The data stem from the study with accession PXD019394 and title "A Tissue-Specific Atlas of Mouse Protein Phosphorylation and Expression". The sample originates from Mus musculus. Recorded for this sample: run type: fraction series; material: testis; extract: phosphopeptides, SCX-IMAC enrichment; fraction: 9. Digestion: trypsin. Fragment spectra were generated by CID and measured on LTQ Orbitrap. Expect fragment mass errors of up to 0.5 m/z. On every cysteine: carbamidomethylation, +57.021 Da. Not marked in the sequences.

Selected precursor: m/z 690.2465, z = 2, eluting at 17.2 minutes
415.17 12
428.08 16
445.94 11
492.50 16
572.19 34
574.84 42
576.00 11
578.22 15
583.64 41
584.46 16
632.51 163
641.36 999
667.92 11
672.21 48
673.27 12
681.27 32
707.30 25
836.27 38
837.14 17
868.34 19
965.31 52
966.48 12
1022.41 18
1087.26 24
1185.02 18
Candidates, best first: {"GHPSAGAEEEGGS(ph)D": "75%", "something else": "25%"}
Neutral mass: 1378.478 Da
Peak labels: {"574.84": "b13-H3PO4^2", "578.22": "b7", "641.36": "p-H3PO4^2", "681.27": "p-H2O^2", "707.30": "b8", "836.27": "b9", "837.14": "b9 13C", "965.31": "b10", "966.48": "b10 13C", "1022.41": "b11", "1087.26": "y12-H3PO4"}